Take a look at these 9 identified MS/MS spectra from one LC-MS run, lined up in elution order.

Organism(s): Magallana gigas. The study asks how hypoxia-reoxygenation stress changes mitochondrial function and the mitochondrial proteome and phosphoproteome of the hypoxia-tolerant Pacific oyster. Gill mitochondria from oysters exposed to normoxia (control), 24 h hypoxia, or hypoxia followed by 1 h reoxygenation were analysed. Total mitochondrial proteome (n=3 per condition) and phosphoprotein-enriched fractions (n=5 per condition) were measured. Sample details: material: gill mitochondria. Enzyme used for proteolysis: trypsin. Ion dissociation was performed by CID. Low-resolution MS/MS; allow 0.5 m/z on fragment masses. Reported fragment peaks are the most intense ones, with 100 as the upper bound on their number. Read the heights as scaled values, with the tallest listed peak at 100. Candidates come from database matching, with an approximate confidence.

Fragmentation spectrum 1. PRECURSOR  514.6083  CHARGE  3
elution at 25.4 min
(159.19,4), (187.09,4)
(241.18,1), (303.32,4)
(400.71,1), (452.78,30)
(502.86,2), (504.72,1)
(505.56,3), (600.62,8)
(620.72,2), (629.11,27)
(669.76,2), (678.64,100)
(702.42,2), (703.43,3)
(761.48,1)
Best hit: SVVGPNVKPMDDKR (prob. 90%)
Fragment matches: 678.64 y12++; 452.78 y12+++; 629.11 y11++; 600.62 y10++; 159.19 a2+; 187.09 b2+; 303.32 y2+; 505.56 b10++; 761.48 y6+

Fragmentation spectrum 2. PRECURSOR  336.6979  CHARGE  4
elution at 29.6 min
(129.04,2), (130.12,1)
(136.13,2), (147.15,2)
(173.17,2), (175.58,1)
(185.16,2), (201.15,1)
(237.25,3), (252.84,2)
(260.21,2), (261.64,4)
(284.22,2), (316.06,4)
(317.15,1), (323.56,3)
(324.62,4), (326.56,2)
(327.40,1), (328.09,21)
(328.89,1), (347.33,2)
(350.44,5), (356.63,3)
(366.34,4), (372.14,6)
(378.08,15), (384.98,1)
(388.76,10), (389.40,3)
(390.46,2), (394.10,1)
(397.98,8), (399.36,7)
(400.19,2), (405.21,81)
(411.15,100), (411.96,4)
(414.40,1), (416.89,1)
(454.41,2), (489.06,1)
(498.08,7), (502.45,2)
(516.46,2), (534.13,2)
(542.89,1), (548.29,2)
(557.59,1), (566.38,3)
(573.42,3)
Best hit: LVHSLEYNKLK (prob. 99%)
Fragment matches: 411.15 y10+++; 405.21 y10-H2O+++; 378.08 y9+++; 397.98 y6++; 498.08 y8++; 350.44 b3+; 566.38 y9++; 260.21 y2+; 147.15 y1+; 454.41 y7++

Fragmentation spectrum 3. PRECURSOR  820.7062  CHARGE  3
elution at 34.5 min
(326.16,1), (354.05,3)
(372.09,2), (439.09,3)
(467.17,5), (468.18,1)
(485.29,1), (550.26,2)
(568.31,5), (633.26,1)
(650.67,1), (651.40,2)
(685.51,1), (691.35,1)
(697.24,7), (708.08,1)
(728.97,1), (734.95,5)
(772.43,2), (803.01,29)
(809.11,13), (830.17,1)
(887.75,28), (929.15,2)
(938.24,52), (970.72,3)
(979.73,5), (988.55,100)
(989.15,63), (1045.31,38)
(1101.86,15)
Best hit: EEIITTDDEDTANTNSVSGSHPK (prob. 90%)
Fragment matches: 988.55 y19++; 938.24 y18++; 1045.31 y20++; 887.75 y17++; 1101.86 y21++; 697.24 y20+++; 568.31 b5-H2O+; 467.17 b4-H2O+; 734.95 y21+++; 354.05 b3-H2O+

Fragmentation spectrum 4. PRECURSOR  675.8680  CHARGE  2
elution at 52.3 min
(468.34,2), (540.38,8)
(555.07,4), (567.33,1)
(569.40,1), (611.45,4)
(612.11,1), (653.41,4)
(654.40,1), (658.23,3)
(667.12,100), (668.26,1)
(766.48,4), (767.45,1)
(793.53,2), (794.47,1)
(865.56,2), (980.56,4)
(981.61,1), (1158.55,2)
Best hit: EIKDVLISYDR (prob. 99%)
Fragment matches: 667.12 parent-H2O++; 540.38 y4+; 611.45 y10++; 555.07 y9++; 653.41 y5+; 980.56 y8+; 766.48 y6+; 865.56 y7+; 793.53 b7-H2O+; 468.34 b4-H2O+; 567.33 b5-H2O+; 981.61 y8+ M+1; 654.40 y5+ M+1; 767.45 y6+ M+1

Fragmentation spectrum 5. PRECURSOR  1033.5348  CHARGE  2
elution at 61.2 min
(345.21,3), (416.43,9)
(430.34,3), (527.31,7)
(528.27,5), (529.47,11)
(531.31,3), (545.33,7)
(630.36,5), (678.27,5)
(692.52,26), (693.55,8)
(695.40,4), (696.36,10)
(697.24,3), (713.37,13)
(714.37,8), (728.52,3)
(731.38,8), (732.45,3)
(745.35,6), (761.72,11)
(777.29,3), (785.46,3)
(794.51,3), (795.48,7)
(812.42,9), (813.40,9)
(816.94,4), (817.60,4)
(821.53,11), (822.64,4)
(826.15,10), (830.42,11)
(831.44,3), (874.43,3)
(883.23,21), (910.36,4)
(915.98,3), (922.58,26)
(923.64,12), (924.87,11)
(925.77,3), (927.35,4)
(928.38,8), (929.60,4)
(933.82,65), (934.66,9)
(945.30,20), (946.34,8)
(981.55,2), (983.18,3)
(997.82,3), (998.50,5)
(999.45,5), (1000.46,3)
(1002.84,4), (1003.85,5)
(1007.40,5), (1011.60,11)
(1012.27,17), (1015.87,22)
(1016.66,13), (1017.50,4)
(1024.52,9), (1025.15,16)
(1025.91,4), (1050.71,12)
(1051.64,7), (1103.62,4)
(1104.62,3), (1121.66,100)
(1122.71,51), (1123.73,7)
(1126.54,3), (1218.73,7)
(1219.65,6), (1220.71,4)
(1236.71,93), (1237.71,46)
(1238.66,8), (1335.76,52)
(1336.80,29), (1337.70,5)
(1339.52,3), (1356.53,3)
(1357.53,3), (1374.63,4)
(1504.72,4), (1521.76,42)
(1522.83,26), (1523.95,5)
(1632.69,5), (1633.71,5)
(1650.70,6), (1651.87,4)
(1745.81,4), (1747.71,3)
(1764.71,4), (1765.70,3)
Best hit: TVTNEWVDAQTEYLIKR (prob. 99%)
Fragment matches: 1121.66 y9+; 1236.71 y10+; 933.82 y15++; 1335.76 y11+; 1122.71 y9+ M+1; 1237.71 y10+ M+1; 1521.76 y12+; 1336.80 y11+ M+1; 922.58 y7+; 692.52 y5+; 1522.83 y12+ M+1; 883.23 y14++; 713.37 b6-H2O+; 1050.71 y8+; 923.64 y7+ M+1; 821.53 y6+; 761.72 y12++; 830.42 b7+; 529.47 y4+; 826.15 y13++; 813.40 b7-NH3+; 812.42 b7-H2O+; 1024.52 parent-H2O++; 416.43 y3+; 693.55 y5+ M+1; 731.38 b6+; 928.38 b8-NH3+; 527.31 b5-H2O+; 1051.64 y8+ M+1; 545.33 b5+; 1218.73 y10-H2O+; 999.45 b9-NH3+; 998.50 b9-H2O+; 1745.81 b15-H2O+; 822.64 y6+ M+1; 1103.62 y9-H2O+; 1374.63 b12+; 1357.53 b12-NH3+; 1000.46 b9-NH3+ M+1; 732.45 b6+ M+1; 831.44 b7+ M+1; 1126.54 b10-H2O+; 983.18 y16++

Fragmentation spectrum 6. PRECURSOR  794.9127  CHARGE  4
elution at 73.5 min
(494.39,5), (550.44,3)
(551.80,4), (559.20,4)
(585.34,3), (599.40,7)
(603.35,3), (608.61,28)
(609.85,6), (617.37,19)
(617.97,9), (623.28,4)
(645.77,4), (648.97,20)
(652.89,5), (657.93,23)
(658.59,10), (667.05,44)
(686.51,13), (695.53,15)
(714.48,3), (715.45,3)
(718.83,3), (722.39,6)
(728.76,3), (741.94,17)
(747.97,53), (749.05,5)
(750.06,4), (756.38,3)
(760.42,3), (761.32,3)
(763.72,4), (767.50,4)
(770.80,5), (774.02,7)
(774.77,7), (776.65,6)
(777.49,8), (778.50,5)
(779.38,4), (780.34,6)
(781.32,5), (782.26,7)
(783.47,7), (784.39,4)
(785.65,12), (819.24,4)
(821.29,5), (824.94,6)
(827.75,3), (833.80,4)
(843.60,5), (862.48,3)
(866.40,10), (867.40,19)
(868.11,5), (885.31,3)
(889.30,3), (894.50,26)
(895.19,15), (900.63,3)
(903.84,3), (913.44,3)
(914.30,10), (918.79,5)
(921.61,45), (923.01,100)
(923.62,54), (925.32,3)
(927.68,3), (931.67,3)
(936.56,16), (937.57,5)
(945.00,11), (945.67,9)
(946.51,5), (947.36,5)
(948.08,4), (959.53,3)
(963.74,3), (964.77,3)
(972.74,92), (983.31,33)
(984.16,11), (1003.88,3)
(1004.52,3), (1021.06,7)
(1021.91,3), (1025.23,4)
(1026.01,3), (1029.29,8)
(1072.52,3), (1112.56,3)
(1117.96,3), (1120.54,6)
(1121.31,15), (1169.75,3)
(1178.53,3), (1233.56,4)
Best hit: LHLQTEVDPSLVGGM(ox)TVTIGDKFIDM(ox)SLK (prob. 99%)
Fragment matches: 923.01 y17++; 972.74 y18++; 747.97 y21+++; 667.05 b12++; 894.50 y16++; 648.97 y18+++; 617.37 b11++; 741.94 y13++ or y21-H2O+++; 936.56 b8+; 1121.31 y21++; 695.53 b13++; 686.51 y19+++ or b13-H2O++; 866.40 y15++; 1029.29 y19++; 1120.54 b10+; 937.57 b8+ M+1; 494.39 y4+; 1233.56 b11+

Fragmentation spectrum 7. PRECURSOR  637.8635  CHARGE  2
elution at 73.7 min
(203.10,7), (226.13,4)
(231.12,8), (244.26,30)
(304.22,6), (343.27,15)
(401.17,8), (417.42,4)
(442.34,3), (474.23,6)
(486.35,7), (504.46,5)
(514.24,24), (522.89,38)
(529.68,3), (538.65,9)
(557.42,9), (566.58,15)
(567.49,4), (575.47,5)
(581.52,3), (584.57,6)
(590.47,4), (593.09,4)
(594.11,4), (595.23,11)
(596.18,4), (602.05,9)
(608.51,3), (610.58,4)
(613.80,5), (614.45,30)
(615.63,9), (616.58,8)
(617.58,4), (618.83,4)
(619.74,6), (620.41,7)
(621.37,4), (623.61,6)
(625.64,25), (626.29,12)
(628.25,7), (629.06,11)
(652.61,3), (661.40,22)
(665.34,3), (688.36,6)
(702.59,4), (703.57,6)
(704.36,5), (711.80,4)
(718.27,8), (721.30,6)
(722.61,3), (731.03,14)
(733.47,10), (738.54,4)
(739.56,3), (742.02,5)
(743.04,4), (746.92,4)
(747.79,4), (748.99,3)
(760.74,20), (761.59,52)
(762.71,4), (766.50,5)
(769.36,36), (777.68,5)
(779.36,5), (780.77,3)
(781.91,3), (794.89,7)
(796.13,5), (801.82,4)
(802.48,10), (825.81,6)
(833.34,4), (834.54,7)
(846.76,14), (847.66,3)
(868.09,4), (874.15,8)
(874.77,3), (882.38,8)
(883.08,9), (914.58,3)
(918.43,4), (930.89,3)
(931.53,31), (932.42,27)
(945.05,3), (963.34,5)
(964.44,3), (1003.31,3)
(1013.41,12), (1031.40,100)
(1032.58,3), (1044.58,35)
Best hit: MVIGLFGDVVPK (prob. 99%)
Fragment matches: 1031.40 b10+; 761.59 y7+; 522.89 y10++; 1044.58 y10+; 931.53 y9+; 244.26 y2+; 614.45 y6+; 514.24 b5+; 661.40 b6+; 343.27 y3+; 629.06 parent-H2O++; 557.42 y5+; 615.63 y6+ M+1; 718.27 b7+; 401.17 b4+; 231.12 b2+; 203.10 a2+; 486.35 a5+; 226.13 y2-H2O+; 762.71 y7+ M+1; 833.34 b8+; 442.34 y4+; 1032.58 b10+ M+1

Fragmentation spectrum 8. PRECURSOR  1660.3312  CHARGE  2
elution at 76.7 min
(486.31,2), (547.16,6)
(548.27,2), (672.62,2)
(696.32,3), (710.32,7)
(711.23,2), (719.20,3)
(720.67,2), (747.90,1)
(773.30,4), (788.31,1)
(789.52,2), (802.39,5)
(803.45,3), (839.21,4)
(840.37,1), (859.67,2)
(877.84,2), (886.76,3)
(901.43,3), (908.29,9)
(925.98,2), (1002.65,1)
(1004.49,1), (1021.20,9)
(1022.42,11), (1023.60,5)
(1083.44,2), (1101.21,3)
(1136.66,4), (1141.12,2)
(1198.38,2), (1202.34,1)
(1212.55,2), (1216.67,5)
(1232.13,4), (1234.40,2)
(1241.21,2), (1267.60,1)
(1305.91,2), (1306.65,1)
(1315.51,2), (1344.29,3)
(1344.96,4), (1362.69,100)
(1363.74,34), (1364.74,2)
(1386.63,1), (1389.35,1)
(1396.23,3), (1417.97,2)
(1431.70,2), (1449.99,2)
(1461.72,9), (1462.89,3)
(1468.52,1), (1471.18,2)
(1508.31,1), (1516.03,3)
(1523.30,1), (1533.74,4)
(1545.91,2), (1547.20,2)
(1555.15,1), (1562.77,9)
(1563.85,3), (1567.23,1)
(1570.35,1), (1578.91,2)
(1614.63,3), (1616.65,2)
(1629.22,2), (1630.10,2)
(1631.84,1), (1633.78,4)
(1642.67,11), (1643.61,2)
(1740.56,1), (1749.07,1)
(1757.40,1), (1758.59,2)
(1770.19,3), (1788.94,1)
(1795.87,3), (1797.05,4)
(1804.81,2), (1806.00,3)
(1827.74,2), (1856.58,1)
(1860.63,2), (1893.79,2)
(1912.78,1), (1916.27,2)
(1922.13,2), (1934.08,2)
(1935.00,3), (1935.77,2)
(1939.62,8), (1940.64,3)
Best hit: (ac)-TQQFYESLPSYEELTVPELHLTWPELK (prob. 99%)
Fragment matches: 1362.69 y11+; 1363.74 y11+ M+1; 1022.42 b8-NH3+; 908.29 b7-H2O+; 1562.77 y13+; 1461.72 y12+; 1021.20 b8-H2O+; 1939.62 b16-H2O+; 710.32 b5+; 547.16 b4+; 773.30 y6+; 839.21 b6+; 1563.85 y13+ M+1; 1940.64 b16-H2O+ M+1; 1462.89 y12+ M+1; 548.27 b4+ M+1; 1616.65 a13+; 711.23 b5+ M+1; 840.37 b6+ M+1

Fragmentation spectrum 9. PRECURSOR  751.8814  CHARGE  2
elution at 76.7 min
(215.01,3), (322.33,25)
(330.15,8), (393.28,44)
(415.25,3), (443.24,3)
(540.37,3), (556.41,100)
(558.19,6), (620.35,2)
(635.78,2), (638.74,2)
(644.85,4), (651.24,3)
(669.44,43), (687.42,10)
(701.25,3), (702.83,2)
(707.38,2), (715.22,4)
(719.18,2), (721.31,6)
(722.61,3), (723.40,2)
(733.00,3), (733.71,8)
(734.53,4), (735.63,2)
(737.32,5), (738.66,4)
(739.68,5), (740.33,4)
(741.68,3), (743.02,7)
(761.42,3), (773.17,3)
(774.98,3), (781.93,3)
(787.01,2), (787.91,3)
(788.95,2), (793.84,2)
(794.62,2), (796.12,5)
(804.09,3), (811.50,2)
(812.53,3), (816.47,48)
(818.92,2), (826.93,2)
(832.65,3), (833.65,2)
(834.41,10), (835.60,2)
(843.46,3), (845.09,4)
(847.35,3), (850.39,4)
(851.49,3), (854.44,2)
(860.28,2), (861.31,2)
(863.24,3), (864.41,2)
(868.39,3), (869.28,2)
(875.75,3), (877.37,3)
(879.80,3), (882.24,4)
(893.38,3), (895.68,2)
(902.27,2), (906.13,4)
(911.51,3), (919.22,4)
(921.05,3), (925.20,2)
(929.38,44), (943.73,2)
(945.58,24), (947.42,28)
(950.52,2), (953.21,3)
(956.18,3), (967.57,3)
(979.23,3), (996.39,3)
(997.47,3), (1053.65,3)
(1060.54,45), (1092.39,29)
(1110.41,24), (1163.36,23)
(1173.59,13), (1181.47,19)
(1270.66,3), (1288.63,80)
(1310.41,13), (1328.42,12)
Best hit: TIDLDEFLYAFR (prob. 99%)
Fragment matches: 556.41 y4+; 1288.63 y10+; 816.47 y6+; 1060.54 y8+; 929.38 b8-H2O+; 393.28 y3+; 669.44 y5+; 1092.39 b9-H2O+; 947.42 b8+; 322.33 y2+; 1110.41 b9+; 945.58 y7+; 1181.47 b10+; 1173.59 y9+; 1328.42 b11+; 834.41 b7+; 687.42 b6+; 330.15 b3+; 558.19 b5+; 443.24 b4+; 540.37 b5-H2O+; 415.25 a4+; 1270.66 y10-H2O+; 835.60 b7+ M+1